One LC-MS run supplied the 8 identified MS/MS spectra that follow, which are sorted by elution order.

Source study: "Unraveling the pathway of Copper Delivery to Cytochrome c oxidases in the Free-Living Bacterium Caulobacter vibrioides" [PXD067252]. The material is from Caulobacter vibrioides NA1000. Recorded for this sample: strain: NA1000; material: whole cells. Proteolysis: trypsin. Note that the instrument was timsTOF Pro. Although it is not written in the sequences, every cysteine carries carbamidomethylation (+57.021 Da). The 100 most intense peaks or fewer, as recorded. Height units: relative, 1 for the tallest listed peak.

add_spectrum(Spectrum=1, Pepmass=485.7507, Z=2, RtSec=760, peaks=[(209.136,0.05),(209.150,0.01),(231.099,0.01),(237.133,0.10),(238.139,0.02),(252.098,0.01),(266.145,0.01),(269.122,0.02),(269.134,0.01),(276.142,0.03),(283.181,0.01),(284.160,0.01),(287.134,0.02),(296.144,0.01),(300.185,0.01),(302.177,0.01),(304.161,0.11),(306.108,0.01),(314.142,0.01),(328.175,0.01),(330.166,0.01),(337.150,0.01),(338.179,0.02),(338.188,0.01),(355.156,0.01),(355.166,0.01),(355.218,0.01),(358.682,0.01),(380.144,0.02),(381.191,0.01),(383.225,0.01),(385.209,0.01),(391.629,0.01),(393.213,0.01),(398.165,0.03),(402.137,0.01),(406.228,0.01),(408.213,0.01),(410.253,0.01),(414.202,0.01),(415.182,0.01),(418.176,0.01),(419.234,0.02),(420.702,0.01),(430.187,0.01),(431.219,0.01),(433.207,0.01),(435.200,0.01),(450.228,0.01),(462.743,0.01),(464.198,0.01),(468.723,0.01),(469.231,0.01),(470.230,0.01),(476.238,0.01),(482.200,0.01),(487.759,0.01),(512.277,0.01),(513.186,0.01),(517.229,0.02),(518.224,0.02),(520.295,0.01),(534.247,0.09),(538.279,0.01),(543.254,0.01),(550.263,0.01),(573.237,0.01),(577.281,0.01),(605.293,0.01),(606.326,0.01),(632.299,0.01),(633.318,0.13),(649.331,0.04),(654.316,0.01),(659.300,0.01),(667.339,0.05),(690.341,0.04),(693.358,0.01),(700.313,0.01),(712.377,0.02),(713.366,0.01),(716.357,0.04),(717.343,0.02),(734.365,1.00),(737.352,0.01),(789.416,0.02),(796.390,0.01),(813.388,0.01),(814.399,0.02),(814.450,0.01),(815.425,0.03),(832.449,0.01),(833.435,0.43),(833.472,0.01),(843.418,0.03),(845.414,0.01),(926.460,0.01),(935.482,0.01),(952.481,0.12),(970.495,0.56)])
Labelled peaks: y2+ +ER at 304.161; y3+ +E at 433.207; y4+ +T at 534.247; y5+ +V at 633.318; y6+ +T at 734.365; y7+ +V at 833.435; b2+ +HV at 237.133; b3+ +T at 338.179; b6+ +VTE at 667.339; b7+ +E at 796.390; y2-NH3+ at 287.134; y4-NH3+ at 517.229; y6-H2O+ at 716.357; y6-NH3+ at 717.343; y6-H2O++ at 358.682; y7-H2O+ at 815.425; y7-H2O++ at 408.213; b4-H2O+ at 419.234; b6-H2O+ at 649.331; a2+ at 209.136; prec+ at 970.495; int TE at 231.099; int VTE at 330.166; b2+ M+1 at 238.139
Best hit: HVTVTEER - 99%
Elemental formula: C40H67N13O15
Error: -1.1 ppm
Bonds covered: 7 of 7
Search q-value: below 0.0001
Protein: 3-hydroxybutyryl-CoA dehydratase (CCNA_03613, A0A0H3CC15)
Observed mass: 969.487 Da

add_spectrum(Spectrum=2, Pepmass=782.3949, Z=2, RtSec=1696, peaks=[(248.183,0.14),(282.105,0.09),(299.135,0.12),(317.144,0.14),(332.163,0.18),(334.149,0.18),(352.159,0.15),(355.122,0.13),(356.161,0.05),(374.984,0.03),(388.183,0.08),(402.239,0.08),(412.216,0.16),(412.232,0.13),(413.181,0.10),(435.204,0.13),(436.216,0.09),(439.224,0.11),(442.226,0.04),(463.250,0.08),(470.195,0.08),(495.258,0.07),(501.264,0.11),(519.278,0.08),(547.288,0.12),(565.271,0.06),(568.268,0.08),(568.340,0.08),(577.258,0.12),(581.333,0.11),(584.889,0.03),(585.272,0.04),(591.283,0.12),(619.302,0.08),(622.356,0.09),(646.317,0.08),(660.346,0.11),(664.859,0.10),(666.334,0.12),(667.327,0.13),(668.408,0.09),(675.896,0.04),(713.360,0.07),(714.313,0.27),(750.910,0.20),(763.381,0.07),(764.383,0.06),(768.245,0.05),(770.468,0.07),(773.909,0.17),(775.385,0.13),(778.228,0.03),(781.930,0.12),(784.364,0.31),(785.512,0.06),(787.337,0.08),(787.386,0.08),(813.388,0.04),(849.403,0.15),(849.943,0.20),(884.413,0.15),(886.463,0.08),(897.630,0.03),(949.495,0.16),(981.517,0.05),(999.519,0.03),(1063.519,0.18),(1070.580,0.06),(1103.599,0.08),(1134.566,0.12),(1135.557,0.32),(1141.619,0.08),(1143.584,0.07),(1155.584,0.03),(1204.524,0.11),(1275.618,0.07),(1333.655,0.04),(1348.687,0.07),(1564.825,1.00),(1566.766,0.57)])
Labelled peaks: y9+ at 1063.519; y10+ +A at 1134.566; y12+ +TI at 1348.687; b3+ +SQT at 317.144; b5+ +IA at 501.264; y9-CH4SO+ at 999.519; y12-NH3++ at 666.334; b3-H2O+ at 299.135; b4-H2O+ at 412.216
Best hit: SQTIALYEHVM(+15.99)AGK - 90%
Elemental formula: C68H110N18O22S
Error: -0.7 ppm
Bonds covered: 4 of 13
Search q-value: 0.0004
Protein: DNA polymerase III subunit gamma/tau (dnaX, A0A0H3C6E2)
Observed mass: 1562.775 Da

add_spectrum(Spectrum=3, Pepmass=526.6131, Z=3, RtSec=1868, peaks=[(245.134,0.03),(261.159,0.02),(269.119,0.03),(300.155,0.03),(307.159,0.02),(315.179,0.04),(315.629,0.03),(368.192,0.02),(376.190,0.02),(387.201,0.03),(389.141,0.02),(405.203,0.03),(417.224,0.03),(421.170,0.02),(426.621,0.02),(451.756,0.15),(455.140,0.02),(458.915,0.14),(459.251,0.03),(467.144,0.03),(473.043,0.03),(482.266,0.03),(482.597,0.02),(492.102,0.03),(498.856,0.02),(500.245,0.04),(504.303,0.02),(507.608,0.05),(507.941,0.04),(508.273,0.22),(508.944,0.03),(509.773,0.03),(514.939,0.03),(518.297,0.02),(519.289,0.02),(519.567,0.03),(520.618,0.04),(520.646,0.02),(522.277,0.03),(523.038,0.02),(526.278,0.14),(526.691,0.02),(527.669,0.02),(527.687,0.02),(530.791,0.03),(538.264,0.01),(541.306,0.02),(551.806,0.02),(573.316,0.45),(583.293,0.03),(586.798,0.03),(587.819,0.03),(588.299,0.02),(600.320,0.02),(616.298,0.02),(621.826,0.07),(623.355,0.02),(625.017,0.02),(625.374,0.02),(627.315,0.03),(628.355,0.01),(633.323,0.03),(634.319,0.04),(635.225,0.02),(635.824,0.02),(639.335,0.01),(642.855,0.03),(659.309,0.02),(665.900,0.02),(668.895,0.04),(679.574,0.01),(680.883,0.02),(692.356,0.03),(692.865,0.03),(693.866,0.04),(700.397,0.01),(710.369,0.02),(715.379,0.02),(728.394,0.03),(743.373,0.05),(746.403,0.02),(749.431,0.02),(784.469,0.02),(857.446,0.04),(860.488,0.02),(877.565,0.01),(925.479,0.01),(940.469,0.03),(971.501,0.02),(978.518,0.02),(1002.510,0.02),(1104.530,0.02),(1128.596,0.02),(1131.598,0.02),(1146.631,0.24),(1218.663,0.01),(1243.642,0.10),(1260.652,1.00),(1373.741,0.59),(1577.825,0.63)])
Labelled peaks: y3+ +TER at 405.203; y4+ +L at 518.297; y5+ +D at 633.323; y6+ +L at 746.403; y7++ +R at 451.756; y9++ +KD at 573.316; y10+ +D at 1260.652; y11+ +I at 1373.741; y12+++ +F at 507.608; y3-H2O+ at 387.201; y5-NH3+ at 616.298; y6-H2O+ at 728.394; y9-NH3+ at 1128.596; y10-NH3+ at 1243.642; y10-H2O++ at 621.826; b6-NH3+ at 659.309; prec-H2O+++ at 520.618; prec+ at 1577.825; int FI at 261.159; int DRLD at 500.245; y12+++ M+1 at 507.941
Best hit: GFIDKDRLDLTER - 99%
Elemental formula: C68H112N20O23
Error: -2.2 ppm
Bonds covered: 9 of 12
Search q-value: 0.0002
Protein: DUF3606 domain-containing protein (CCNA_00428, A0A0H3C5V9)
Observed mass: 1576.817 Da

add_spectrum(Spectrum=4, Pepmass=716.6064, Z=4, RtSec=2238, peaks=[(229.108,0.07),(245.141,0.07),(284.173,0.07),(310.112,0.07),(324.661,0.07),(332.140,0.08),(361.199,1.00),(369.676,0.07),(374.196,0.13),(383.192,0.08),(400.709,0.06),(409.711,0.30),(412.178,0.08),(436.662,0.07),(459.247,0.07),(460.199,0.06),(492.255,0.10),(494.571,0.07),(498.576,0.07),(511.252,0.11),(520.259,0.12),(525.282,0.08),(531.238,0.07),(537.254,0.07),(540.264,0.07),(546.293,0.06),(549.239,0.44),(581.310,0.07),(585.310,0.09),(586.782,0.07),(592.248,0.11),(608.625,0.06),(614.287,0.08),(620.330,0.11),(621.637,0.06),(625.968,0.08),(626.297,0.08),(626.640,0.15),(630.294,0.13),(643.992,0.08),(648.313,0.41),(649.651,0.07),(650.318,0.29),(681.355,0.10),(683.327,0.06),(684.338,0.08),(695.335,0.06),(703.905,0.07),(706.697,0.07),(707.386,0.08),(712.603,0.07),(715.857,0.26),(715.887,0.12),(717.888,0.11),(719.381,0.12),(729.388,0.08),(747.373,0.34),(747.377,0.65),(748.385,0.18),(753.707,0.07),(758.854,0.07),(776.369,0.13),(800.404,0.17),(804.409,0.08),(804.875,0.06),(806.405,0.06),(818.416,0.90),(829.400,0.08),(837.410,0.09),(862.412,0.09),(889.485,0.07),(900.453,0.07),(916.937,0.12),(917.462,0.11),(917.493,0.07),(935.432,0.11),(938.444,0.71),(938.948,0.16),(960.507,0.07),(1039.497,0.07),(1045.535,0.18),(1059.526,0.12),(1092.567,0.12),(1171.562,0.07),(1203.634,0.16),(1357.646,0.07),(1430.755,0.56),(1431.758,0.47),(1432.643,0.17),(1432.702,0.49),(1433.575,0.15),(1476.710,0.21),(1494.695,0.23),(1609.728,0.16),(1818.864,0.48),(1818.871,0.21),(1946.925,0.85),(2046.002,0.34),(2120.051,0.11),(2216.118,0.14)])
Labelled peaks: y2+ +WR at 361.199; y6+ at 804.409; y7+ +M at 935.432; y9+ +VH at 1171.562; y10++ +Q at 650.318; y12++ +HG at 747.373; y12+++ at 498.576; y13++ +D at 804.875; y15+ +PI at 1818.871; y16++ +G at 938.444; y16+++ at 625.968; y17+ +A at 1946.925; y17+++ at 649.651; y18+ +V at 2046.002; y20+ +VA at 2216.118; b5+ at 549.239; b6+ +V at 648.313; b6++ at 324.661; b7+ +V at 747.377; b7++ at 374.196; b8+ +A at 818.416; b8++ at 409.711; b9+ +V at 917.493; b9++ at 459.247; b11+ +AG at 1045.535; y12-NH3+ at 1476.710; b3-H2O+ at 332.140; b4-H2O+ at 460.199; b5-H2O+ at 531.238; b6-H2O+ at 630.294; b8-H2O+ at 800.404; b8-H2O++ at 400.709; b9-NH3+ at 900.453; a7+ at 719.381; a9+ at 889.485; int GPID at 383.192; int PDQAV at 511.252; y16+++ M+1 at 626.297; b7+ M+1 at 748.385; y16++ M+1 at 938.948
Best hit: HPDQAVVAVAGPIDHGQVHMTNLDWR - 99%
Elemental formula: C125H191N39O37S
Error: -0.7 ppm
Bonds covered: 14 of 25
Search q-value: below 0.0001
Protein: Glucokinase (glk, B8GXA8)
Observed mass: 2862.396 Da

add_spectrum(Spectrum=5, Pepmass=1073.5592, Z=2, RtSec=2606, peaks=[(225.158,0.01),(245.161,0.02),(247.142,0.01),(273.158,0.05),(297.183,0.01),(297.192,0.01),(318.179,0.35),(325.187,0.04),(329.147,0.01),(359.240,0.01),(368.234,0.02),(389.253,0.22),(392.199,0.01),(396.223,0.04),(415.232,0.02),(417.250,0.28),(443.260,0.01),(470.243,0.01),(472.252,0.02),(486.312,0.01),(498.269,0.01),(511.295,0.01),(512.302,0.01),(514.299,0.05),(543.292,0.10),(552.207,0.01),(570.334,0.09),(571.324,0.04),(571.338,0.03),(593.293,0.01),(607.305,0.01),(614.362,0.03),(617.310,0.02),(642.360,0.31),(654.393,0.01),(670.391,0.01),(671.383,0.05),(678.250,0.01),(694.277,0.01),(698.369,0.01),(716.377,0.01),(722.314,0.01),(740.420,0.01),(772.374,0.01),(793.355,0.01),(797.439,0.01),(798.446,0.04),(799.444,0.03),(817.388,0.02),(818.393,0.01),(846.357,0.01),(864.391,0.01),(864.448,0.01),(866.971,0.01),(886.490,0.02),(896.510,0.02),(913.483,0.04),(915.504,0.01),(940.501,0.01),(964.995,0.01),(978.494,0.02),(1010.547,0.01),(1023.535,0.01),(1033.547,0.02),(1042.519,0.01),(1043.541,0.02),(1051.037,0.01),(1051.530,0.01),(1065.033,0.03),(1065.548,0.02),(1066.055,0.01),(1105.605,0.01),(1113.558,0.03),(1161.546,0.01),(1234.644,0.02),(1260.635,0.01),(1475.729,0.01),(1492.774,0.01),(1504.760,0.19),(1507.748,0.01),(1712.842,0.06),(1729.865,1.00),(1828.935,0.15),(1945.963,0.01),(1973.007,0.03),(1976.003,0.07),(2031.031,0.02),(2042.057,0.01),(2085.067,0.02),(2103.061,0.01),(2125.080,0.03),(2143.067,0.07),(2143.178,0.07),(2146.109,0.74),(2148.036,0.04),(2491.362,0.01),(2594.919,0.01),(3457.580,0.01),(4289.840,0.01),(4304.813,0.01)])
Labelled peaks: y3+ +AIR at 359.240; y5+ +PN at 570.334; y6+ +T at 671.383; y8+ +NQ at 913.483; y9+ +E at 1042.519; y10+ +A at 1113.558; y11+ +F at 1260.635; y13+ +PF at 1504.760; y16+ +PGA at 1729.865; y17+ +V at 1828.935; y18+ +F at 1976.003; b3+ +VAF at 318.179; b4+ +V at 417.250; b5+ +P at 514.299; b6+ +G at 571.324; b7+ +A at 642.360; b9+ +PF at 886.490; b10+ +F at 1033.547; b14+ at 1475.729; y16-NH3+ at 1712.842; a4+ at 389.253; a7+ at 614.362; prec+ at 2146.109; int FV at 247.142; int VPGA at 325.187; int PFF at 392.199; int PNAI at 396.223; int AFVP at 415.232; int PGAPF at 470.243; int PGAPFF at 617.310; y5+ M+1 at 571.338
Best hit: VAFVPGAPFFAENQTPNAIR - 99%
Elemental formula: C100H148N26O27
Error: +1.5 ppm
Bonds covered: 13 of 19
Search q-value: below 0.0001
Protein: Aminotransferase class I family protein (CCNA_02244, A0A0H3C9C3)
Observed mass: 2145.104 Da

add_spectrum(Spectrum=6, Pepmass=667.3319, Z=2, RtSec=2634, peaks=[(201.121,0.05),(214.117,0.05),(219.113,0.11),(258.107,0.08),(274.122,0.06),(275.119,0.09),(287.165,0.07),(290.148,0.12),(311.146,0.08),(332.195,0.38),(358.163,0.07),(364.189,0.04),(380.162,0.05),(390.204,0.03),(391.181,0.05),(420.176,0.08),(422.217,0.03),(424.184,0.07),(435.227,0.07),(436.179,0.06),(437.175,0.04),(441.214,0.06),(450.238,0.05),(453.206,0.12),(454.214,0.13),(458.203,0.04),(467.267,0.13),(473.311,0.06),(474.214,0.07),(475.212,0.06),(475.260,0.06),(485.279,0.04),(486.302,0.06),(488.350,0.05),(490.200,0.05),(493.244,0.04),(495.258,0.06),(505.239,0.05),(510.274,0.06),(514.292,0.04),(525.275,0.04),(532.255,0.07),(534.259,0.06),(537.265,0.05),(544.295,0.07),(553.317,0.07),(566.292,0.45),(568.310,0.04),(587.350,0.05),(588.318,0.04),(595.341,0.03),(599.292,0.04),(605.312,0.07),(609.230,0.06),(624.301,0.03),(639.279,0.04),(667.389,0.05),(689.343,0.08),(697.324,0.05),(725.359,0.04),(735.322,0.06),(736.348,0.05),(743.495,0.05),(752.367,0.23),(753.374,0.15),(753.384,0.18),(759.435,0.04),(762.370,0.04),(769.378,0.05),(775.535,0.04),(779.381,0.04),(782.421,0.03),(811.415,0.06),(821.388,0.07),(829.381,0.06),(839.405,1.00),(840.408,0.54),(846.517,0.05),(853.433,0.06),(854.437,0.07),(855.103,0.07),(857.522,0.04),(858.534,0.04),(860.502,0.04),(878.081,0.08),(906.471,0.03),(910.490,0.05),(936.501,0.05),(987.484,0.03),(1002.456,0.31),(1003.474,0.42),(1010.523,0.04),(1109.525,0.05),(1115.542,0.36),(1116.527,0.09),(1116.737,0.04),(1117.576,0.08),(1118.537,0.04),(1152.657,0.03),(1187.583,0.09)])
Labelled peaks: y2+ +DR at 290.148; y3+ +Y at 453.206; y4+ +I at 566.292; y5+ +W at 752.367; y6+ +S at 839.405; y7+ +Y at 1002.456; y8+ +L at 1115.542; b2+ +FA at 219.113; b3+ +L at 332.195; b4+ +Y at 495.258; y3-NH3+ at 436.179; y6-H2O+ at 821.388; y5+ M+1 at 753.374; y6+ M+1 at 840.408
Best hit: FALYSWIYDR - 99%
Elemental formula: C66H88N14O16
Error: -0.8 ppm
Bonds covered: 7 of 9
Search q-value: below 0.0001
Protein: Uncharacterized protein (CCNA_00478, A0A0H3C6Y3)
Observed mass: 1332.649 Da

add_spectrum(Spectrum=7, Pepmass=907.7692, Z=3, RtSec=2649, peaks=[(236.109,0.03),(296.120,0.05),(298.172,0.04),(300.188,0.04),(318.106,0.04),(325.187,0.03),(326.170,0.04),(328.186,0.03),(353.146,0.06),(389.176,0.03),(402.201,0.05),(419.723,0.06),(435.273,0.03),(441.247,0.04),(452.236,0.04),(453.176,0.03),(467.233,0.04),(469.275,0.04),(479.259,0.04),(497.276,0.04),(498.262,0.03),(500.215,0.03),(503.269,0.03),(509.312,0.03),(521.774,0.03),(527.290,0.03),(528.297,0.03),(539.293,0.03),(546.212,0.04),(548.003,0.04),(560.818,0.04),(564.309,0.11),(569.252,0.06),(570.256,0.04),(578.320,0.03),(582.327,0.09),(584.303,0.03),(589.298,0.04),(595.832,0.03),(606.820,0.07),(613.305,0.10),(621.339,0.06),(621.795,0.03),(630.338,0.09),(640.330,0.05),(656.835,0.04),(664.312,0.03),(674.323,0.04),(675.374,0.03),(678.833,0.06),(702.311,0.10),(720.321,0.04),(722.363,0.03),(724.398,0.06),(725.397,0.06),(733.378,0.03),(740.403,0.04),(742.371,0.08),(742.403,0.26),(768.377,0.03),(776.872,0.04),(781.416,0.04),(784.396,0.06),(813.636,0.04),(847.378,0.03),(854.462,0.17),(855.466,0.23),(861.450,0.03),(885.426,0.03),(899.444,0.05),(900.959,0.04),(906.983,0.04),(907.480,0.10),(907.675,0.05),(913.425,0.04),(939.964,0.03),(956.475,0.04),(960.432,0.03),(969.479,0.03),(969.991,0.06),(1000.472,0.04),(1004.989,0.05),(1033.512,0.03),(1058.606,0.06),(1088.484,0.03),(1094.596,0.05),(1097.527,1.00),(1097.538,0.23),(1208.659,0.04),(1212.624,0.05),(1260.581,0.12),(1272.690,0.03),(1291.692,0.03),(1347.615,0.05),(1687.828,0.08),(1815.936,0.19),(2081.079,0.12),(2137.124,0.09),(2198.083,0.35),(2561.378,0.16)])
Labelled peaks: y3+ +LFR at 435.273; y4+ +E at 564.309; y5+ +G at 621.339; y6+ +Y at 784.396; y7+ +E at 913.425; y8+ +S at 1000.472; y9+ +P at 1097.527; y10+ +Y at 1260.581; y11+ +S at 1347.615; y11++ at 674.323; b5+ at 402.201; b8+ +INL at 742.403; y10-H2O++ at 621.795; b6-H2O+ at 497.276; b8-H2O+ at 724.398; int NLP at 325.187; int LPD at 326.170; b8-H2O+ M+1 at 725.397
Best hit: AGATTINLPDTVGYSYPSEYGELFR - 90%
Elemental formula: C123H181N29O41
Error: -4.1 ppm
Bonds covered: 11 of 24
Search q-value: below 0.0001
Protein: 2-isopropylmalate synthase (leuA, B8H607)
Observed mass: 2720.286 Da

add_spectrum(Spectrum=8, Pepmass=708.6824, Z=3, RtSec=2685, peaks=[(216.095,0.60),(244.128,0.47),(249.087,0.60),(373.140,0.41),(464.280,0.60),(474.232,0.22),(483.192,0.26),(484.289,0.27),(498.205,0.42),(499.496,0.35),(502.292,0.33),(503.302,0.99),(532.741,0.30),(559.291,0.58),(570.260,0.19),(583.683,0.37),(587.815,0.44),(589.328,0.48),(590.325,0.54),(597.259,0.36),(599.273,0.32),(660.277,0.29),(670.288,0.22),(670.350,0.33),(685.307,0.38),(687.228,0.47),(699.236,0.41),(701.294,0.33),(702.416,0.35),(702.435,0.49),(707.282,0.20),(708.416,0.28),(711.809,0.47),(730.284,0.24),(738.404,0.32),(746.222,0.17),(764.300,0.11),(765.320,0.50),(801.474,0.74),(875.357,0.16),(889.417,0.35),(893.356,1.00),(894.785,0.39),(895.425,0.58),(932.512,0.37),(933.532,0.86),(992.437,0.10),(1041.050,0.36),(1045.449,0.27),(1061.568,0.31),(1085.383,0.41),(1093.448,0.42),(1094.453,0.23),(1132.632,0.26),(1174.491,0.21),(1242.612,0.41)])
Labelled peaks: y5+ at 502.292; y6+ +S at 589.328; y7+ +L at 702.416; y8+ +V at 801.474; y9+ +M at 932.512; y10+ +E at 1061.568; b7+ at 764.300; b8+ +E at 893.356; b9+ +V at 992.437; y2-NH3+ at 244.128; b6-H2O+ at 599.273; b8-H2O+ at 875.357; b10-H2O+ at 1045.449; b11-H2O+ at 1174.491; int SGA at 216.095
Best hit: VTDEATM(+15.99)EVAEMVLSGAINK - 90%
Elemental formula: C88H150N22O34S2
Error: +6.0 ppm
Bonds covered: 9 of 19
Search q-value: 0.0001
Protein: Acetylglutamate kinase (argB, B8GYF5)
Observed mass: 2123.025 Da